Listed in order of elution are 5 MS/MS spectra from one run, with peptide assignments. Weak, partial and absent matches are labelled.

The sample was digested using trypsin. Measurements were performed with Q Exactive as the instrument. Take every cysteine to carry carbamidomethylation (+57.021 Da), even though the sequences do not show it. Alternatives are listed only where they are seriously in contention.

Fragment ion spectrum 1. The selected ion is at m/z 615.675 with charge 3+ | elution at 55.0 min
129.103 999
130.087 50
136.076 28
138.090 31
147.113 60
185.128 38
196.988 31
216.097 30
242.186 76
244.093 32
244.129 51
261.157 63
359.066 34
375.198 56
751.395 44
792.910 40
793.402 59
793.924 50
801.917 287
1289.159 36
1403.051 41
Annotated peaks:
mz,ion
147.113,y1
261.157,y2
375.198,y3
751.395,y12²⁺
801.917,y13²⁺
242.186,b2
129.103,y1-H2O
130.087,y1-NH3
244.129,y2-NH3
792.910,y13-H2O²⁺
793.402,y13-NH3²⁺
Putative peptide: IKTQEREQIMVLNNK isolated at M+1
Match probability: 90%
Calculated mass: 1842.9986 Da; Matched intensity: 84%; Bond coverage: 5 of 14

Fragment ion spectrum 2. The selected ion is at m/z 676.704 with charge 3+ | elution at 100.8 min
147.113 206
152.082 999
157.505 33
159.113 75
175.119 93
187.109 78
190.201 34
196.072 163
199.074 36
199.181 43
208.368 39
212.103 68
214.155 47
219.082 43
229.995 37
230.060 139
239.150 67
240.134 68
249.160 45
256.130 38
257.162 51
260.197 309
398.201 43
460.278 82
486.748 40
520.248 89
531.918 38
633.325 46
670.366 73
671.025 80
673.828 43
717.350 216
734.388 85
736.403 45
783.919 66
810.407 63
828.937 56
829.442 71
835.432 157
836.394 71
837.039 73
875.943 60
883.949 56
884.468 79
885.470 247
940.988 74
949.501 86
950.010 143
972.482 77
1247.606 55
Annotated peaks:
mz,ion
147.113,y1
260.197,y2
460.278,y4
828.937,y15²⁺
885.470,y16²⁺
949.501,y17²⁺
257.162,b2
783.919,b14²⁺
883.949,b16²⁺
940.988,y17-NH3²⁺
239.150,b2-H2O
240.134,b2-NH3
670.366,precursor-NH3³⁺
829.442,y15²⁺ M+1
950.010,y17²⁺ M+1
Putative peptide: KQLEQLQGERGALDAELK isolated at M+2
Match probability: 90%
Calculated mass: 2025.0855 Da; Matched intensity: 33%; Bond coverage: 6 of 17

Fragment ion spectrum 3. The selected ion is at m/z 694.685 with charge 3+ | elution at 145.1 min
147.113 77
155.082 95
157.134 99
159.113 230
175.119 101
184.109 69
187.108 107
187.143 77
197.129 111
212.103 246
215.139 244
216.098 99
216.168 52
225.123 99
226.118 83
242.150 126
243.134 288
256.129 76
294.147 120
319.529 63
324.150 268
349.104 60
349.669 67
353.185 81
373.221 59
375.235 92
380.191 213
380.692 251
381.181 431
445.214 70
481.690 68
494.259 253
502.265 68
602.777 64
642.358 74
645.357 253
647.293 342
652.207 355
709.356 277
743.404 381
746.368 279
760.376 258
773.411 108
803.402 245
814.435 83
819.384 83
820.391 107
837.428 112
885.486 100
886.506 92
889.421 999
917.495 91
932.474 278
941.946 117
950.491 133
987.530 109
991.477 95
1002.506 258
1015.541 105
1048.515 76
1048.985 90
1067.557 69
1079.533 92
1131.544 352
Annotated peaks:
mz,ion
147.113,y1
294.147,y2
381.181,y3
494.259,y4
709.356,y6
837.428,y7
950.491,y8
1079.533,y9
647.293,b5
324.150,b5²⁺
760.376,b6
380.692,b6²⁺
889.421,b7
445.214,b7²⁺
1002.506,b8
1131.544,b9
820.391,y7-NH3
886.506,y8-CH4SO
932.474,y8-H2O
773.411,y13-H2O²⁺
Putative peptide: RTMQ(deam)ELEIELQSQLSM(ox)K isolated at M+1
Match probability: 80%
Also possible: RTMQELEIELQSQLSM(ox)K isolated at M+2 (10%)

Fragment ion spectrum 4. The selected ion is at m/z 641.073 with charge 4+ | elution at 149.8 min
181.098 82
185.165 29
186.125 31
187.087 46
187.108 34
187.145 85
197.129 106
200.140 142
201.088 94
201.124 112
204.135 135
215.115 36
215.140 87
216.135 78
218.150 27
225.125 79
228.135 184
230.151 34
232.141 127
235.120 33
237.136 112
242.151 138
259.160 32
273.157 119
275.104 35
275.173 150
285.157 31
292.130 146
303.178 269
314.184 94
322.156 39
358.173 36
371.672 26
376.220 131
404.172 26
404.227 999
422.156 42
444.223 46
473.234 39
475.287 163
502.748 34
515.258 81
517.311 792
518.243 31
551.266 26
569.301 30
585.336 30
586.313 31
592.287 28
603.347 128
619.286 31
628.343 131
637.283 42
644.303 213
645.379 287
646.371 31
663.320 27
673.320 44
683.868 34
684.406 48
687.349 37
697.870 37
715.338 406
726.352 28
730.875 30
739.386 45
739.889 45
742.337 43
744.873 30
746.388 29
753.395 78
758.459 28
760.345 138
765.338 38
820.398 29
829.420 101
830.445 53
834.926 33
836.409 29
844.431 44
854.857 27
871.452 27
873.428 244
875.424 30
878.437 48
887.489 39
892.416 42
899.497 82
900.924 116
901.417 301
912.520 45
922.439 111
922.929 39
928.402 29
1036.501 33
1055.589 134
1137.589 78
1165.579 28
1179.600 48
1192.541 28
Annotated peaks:
mz,ion
204.135,y2
275.173,y3
376.220,y4
475.287,y5
603.347,y6
1137.589,y10
569.301,y10²⁺
683.868,y12²⁺
829.420,y14²⁺
444.223,b4
515.258,b5
644.303,b6
715.338,b7
358.173,b7²⁺
901.417,b8
1192.541,b10
186.125,y2-H2O
187.108,y2-NH3
585.336,y6-H2O
586.313,y6-NH3
739.386,y13-NH3²⁺
687.349,a7
873.428,a8
422.156,int(YEE)
739.889,y13-NH3²⁺ M+1
Putative peptide: SRAEAEAWYQTKYEELQVTAGK isolated at M+3
Match probability: 99%
Calculated mass: 2557.2449 Da; Matched intensity: 28%; Bond coverage: 12 of 21

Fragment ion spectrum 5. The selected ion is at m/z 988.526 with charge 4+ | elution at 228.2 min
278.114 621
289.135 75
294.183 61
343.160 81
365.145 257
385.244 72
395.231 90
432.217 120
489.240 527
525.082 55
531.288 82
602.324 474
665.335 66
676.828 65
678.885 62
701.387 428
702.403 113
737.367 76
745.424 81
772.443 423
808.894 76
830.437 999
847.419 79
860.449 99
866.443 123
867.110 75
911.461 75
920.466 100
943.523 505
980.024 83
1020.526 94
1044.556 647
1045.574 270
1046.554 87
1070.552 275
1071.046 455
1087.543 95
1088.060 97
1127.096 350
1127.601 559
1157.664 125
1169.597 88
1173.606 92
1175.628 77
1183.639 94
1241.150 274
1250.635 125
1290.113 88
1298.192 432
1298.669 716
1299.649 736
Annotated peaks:
mz,ion
489.240,y4
602.324,y5
701.387,y6
830.437,y7
943.523,y8
1044.556,y9
1157.664,y10
385.244,b4
772.443,b7
1070.552,b19²⁺
1127.096,b20²⁺
1183.639,b21²⁺
1241.150,b22²⁺
1298.192,b23²⁺
289.135,int(CK)
343.160,int(LDN)
1071.046,b19²⁺ M+1
1127.601,b20²⁺ M+1
Putative peptide: ITAVCKVPDESEVVVERDIILDNPTLTLEVLNEAR isolated at M+1
Match probability: 85%
Calculated mass: 3949.0718 Da; Matched intensity: 57%; Bond coverage: 14 of 34